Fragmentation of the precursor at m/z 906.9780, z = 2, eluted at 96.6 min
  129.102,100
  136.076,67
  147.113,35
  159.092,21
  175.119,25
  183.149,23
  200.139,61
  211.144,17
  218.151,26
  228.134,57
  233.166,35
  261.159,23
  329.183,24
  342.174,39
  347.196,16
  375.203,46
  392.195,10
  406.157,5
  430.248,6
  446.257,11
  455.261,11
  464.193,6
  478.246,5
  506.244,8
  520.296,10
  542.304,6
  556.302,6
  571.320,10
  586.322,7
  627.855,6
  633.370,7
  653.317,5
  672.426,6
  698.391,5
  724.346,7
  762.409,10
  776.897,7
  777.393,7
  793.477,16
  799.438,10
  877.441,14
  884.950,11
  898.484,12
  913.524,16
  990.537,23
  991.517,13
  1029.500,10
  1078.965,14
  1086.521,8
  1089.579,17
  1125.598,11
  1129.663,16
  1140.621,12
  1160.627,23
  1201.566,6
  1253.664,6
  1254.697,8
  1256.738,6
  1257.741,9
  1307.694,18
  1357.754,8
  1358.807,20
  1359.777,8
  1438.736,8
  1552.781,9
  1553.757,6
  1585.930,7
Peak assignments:
129.102 → y1-H2O
375.203 → b3
147.113 → y1
233.166 → a2
261.159 → b2
1160.627 → y10
990.537 → y8
1307.694 → y11
1089.579 → y9
877.441 → y7
520.296 → y4
392.195 → y3
762.409 → y6
1552.781 → y13
506.244 → b4
1438.736 → y12
633.370 → y5
777.393 → y13²⁺ 13C
776.897 → y13²⁺
724.346 → b6
464.193 → int(NMFA)
478.246 → a4
653.317 → b5
Hits:
1. FINMFAVLDELKNMK	probable
Modified residues: none
Calculated monoisotopic mass: 1811.9314 Da
Precursor error: +5.5 ppm
Explained intensity: 39%
Bond coverage: 12 of 14
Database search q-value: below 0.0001
Observed mass: 1811.941 Da
Residues the ladder does not order: F1-I2, N13-M14
Another precursor seems to contribute: NINITKDLLDLLVEAK (2+, m/z 906.53): y2 218.151, b2 228.134, b3 342.174, y4 446.257, b4 455.261, y6 672.426, b10 1140.621, y11 1256.738

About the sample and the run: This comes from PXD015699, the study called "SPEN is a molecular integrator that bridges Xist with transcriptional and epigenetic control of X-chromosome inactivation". The sample under study is from Mus musculus. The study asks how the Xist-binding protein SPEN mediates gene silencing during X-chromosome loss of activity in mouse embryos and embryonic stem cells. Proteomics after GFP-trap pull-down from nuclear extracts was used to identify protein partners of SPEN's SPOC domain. Conditions of this sample: material: nuclear extract; extract: GFP-trap immunoprecipitate. Proteolytic enzyme: trypsin. Spectra from Q Exactive HF-X, fragmentation method HCD.